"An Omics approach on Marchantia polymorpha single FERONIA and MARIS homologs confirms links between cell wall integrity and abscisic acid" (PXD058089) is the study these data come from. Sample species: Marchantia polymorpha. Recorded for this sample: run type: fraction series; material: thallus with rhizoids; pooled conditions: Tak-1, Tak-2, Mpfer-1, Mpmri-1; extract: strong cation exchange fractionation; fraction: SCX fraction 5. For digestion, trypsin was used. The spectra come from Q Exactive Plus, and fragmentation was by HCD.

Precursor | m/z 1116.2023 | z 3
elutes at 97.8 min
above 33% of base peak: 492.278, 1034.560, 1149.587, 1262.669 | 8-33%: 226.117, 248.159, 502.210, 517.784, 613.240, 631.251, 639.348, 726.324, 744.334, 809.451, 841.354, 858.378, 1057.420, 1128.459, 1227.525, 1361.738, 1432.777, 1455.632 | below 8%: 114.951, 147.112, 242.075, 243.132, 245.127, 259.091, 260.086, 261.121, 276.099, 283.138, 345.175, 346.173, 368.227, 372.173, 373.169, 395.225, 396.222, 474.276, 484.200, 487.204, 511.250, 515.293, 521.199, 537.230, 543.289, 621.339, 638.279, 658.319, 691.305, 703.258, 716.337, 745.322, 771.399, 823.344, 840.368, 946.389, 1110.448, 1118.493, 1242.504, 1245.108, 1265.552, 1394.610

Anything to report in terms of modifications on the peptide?
Affirmative: oxidation on M16.

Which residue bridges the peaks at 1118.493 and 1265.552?
The gap is 147.059, which matches phenylalanine (F), residue mass 147.068.

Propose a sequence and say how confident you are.
GSDLEELNPYFETGSM[Oxidation]QAVLDPQGLFPFTK
ID confidence: high, 99%

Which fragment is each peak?
1034.560: y9; 492.278: y4; 1262.669: y11; 1149.587: y10; 639.348: y5; 517.784: y9 2+; 1361.738: y12; 744.334: b7; 858.378: b8; 809.451: y7; 248.159: y2; 631.251: b6; 841.354: b8-NH3; 502.210: b5; 613.240: b6-H2O; 1432.777: y13; 726.324: b7-H2O; 226.117: internal-PQ; 260.086: b3; 373.169: b4; 283.138: internal-PQG; 484.200: b5-H2O; 840.368: b8-H2O; 543.289: internal-PQGLF; 396.222: y7-H2O 2+; 346.173: internal-PFT; 537.230: internal-PYFE; 372.173: internal-LEE; 395.225: y3; 243.132: internal-LE; 345.175: a4; 1118.493: b10; 147.112: y1; 1245.108: y22 2+; 716.337: a7; 242.075: b3-H2O; 1265.552: b11; 276.099: internal-M[Oxidation]Q; 261.121: internal-PY; 245.127: internal-FP; 621.339: y5-H2O; 1394.610: b12; 259.091: internal-EE; 638.279: internal-PYFET

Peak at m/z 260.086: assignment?
m/z 260.086 is due to b3, that is, the first 3 residues (GSD), charge 1+.